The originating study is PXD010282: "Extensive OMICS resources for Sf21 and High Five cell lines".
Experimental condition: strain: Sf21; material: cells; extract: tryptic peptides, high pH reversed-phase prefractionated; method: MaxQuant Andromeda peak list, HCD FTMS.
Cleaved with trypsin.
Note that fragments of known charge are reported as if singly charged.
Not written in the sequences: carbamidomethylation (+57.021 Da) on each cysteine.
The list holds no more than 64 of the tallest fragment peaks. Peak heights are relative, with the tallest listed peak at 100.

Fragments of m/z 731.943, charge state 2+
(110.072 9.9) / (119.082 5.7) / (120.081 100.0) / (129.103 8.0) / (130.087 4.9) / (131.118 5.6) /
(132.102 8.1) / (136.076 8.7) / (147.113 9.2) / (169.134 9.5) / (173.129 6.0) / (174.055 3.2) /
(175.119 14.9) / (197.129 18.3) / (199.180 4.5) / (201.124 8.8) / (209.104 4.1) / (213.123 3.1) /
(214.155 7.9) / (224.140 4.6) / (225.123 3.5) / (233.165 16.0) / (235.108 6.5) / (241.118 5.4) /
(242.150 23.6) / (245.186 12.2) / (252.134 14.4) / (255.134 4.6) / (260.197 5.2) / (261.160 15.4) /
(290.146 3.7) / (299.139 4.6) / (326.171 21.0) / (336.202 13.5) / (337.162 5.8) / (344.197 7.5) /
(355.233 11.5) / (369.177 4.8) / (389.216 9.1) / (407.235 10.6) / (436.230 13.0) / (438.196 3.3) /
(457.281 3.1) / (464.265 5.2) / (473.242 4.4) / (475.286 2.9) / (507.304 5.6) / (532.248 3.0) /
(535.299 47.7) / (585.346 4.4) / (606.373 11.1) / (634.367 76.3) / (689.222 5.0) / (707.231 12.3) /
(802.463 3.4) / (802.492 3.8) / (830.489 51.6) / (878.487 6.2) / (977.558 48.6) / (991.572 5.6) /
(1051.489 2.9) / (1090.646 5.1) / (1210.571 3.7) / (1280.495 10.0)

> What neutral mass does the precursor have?
It comes to 1461.871 Da, via (m/z − 1.00728) × 2.

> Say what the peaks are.
110.072 is imm H; 120.081 is imm F; 132.102 is y1+; 169.134 is internal VP-CO; 197.129 is internal VP; 209.104 is internal HA; 214.155 is internal LQ-CO; 233.165 is internal FL-CO; 242.150 is internal LQ; 245.186 is y2+; 261.160 is internal FL; 336.202 is b3+; 337.162 is internal HAGA; 344.197 is internal PVF; 355.233 is y3-H2O+; 389.216 is internal FLQ; 457.281 is internal PVFL; 464.265 is b5+; 507.304 is a6+; 535.299 is b6+; 606.373 is a7+; 634.367 is b7+; 802.492 is a9+; 830.489 is b9+; 977.558 is b10+; 1090.646 is b11+

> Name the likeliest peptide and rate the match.
VVHAGAVPVFLQLL
Probability correct: 0.99

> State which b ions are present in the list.
b3, b5, b6, b7, b9, b10 and b11.

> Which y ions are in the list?
y1 and y2.